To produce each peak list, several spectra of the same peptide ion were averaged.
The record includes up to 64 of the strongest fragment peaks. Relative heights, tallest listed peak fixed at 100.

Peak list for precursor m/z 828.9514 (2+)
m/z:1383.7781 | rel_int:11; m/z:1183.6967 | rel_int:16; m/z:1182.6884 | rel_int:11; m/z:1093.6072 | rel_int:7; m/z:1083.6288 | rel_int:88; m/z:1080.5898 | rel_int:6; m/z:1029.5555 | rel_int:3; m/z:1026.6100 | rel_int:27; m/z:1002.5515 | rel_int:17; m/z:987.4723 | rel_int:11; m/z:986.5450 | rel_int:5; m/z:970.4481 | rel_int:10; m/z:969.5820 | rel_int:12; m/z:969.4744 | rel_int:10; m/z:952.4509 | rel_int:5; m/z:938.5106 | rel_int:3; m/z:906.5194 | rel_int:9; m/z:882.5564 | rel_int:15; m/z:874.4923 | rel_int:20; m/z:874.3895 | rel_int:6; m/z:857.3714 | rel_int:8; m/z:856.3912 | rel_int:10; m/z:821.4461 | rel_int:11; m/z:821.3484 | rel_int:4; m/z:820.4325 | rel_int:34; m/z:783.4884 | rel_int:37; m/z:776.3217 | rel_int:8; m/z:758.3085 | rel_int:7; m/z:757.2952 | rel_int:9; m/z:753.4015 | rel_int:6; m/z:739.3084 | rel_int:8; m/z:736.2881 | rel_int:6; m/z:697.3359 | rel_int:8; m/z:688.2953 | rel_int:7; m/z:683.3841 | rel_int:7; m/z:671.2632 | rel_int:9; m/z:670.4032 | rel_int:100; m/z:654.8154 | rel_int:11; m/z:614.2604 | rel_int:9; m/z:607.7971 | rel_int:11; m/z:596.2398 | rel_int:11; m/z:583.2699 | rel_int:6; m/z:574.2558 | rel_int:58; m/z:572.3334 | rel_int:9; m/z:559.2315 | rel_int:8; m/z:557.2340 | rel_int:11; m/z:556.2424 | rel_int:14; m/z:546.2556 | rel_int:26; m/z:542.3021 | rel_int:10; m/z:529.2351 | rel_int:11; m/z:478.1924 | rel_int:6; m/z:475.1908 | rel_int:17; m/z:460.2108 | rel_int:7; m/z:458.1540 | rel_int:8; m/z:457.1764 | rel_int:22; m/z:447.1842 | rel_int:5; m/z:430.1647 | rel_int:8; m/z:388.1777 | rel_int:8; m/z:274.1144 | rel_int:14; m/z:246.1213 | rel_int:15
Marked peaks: 246.1213 -> a2; 274.1144 -> b2; 457.1764 -> b4-H2O; 458.1540 -> b4-NH3; 475.1908 -> b4; 546.2556 -> a5; 556.2424 -> b5-H2O; 557.2340 -> b5-NH3; 574.2558 -> b5; 614.2604 -> b6-NH3; 670.4032 -> y6; 671.2632 -> b7-NH3; 683.3841 -> y14-H2O(2+); 688.2953 -> b7; 758.3085 -> b8-NH3; 783.4884 -> y7; 820.4325 -> precursor-NH3(2+); 856.3912 -> b9-H2O; 857.3714 -> b9-NH3; 874.3895 -> b9; 882.5564 -> y8; 969.4744 -> b10-H2O; 969.5820 -> y9; 970.4481 -> b10-NH3; 987.4723 -> b10; 1026.6100 -> y10; 1083.6288 -> y11; 1182.6884 -> y12; 1183.6967 -> y12 iso1; 1383.7781 -> y14
Assignment: SWSNVGGSVIPELLAK [99%]
Modified residues: none
Matched intensity: 72%
Backbone bonds with an ion: 8 of 15
Order not shown by the fragments: S1-W2, S3-N4, P11-K16

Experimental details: Sample from Zea mays. The technique used to fragment the peptides was CID.